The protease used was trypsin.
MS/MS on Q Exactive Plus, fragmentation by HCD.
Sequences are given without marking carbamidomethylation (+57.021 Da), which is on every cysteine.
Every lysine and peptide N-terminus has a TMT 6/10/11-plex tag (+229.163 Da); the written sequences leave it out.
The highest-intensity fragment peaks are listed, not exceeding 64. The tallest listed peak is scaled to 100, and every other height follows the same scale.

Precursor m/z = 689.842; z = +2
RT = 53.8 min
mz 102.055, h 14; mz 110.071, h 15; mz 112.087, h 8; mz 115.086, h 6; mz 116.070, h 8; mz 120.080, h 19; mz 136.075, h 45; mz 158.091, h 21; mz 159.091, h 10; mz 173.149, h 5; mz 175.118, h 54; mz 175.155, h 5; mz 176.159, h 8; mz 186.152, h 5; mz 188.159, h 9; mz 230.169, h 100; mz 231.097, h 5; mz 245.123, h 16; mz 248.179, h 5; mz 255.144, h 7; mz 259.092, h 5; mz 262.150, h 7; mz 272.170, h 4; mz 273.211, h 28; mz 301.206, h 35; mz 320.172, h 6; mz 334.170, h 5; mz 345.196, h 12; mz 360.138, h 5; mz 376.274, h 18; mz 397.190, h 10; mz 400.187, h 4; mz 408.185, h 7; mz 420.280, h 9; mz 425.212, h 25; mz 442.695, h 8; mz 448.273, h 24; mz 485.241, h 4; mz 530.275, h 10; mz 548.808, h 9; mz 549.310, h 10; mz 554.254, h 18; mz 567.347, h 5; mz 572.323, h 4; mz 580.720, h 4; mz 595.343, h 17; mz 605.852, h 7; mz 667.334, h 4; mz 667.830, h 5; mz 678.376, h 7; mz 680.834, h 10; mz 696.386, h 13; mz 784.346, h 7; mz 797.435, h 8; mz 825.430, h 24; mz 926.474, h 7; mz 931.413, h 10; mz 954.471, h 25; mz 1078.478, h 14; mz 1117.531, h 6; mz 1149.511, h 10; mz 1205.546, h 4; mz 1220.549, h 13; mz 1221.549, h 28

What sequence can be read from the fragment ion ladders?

Precursor neutral mass is 1377.669 Da (m/z 689.842, charge state 2+).

y ladder as read from the C-terminus, with water plus a proton (19.018) as the base:
y1 175.118: +156.100 = R
y2 262.150: +87.032 = S
y3 425.212: +163.062 = Y
y4 554.254: +129.042 = E
y6 784.346: +230.092 = perhaps E + T, or M + V (order unknown)
y7 931.413: +147.067 = F
y8 1078.478: +147.065 = F
Subtracting the last y ion from MH+: 300.20 = A with the terminal +229.16

The b ladder begins at 1.007 (a proton) and is read from the N-terminus:
b1 301.206: +300.199 = A with the terminal +229.16
b2 448.273: +147.067 = F
b3 595.343: +147.070 = F
b4 696.386: +101.043 = T
b5 825.430: +129.044 = E
b6 954.471: +129.041 = E
b7 1117.531: +163.060 = Y
Interval from the last b ion to the full peptide (MH+ less H2O): 243.14 = perhaps R + S (order unknown)

The spectrum is assigned to AFFTEEYSR, calculated mass 1377.677 Da.

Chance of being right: 0.99
Peak annotations:
* 175.118 = y1
* 262.150 = y2
* 425.212 = y3
* 554.254 = y4
* 784.346 = y6
* 931.413 = y7
* 1078.478 = y8
* 301.206 = b1
* 448.273 = b2
* 595.343 = b3
* 696.386 = b4
* 825.430 = b5
* 954.471 = b6
* 1117.531 = b7
* 158.091 = y1-NH3
* 245.123 = y2-NH3
* 408.185 = y3-NH3
* 678.376 = b4-H2O
* 273.211 = a1
* 420.280 = a2
* 567.347 = a3
* 797.435 = a5
* 926.474 = a6
* 680.834 = parent-H2O++
* 231.097 = internal-TE
* 259.092 = internal-EE
* 360.138 = internal-TEE
* 102.055 = immonium E
* 112.087 = immonium R-NH3
* 120.080 = immonium F
* 136.075 = immonium Y
* 230.169 = cleaved tag